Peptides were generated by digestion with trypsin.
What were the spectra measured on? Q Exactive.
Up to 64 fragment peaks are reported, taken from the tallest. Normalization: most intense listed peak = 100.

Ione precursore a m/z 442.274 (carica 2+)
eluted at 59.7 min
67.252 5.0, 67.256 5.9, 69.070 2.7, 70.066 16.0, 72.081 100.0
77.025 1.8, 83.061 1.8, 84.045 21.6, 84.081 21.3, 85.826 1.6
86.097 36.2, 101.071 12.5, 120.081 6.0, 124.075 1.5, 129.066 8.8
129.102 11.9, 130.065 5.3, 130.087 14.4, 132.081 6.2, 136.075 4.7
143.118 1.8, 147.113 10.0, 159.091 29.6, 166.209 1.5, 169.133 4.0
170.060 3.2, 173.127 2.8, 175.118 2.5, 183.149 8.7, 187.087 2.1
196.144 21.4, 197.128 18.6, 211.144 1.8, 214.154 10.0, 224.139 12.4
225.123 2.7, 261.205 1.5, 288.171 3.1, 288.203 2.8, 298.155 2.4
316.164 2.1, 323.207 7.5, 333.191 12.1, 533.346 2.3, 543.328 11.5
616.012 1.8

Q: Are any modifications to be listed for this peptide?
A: No.

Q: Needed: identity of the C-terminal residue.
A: Lysine (K)

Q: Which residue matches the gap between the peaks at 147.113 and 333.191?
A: The observed gap, 186.078, agrees with the residue mass of tryptophan (W), 186.079.

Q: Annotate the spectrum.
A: 72.081 (imm(V)), 86.097 (imm(L/I)), 159.091 (imm(W)), 84.045 (imm(Q-NH3)), 84.081 (imm(K-NH3)), 197.128 (int VP), 70.066 (imm(P)), 130.087 (y1-NH3), 101.071 (a1), 224.139 (b2-H2O), 333.191 (y2), 129.102 (y1-H2O), 543.328 (y4), 147.113 (y1), 214.154 (a2), 183.149 (int PI-CO), 323.207 (b3-H2O), 169.133 (int VP-CO), 225.123 (b2-NH3), 533.346 (b5-H2O), 316.164 (y2-NH3), 211.144 (int PI)

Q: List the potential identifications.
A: QIVPIWK
Conf.: 0.90
Other contenders: none

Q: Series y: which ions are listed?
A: y1, y2 and y4.

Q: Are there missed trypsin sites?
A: None present.

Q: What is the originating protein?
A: Molybdopterin synthase catalytic subunit (BG04_2023, A0A0B6AJM2), residues 119 to 125.

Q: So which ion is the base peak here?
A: It is imm(V) at m/z 72.081: the immonium ion of valine.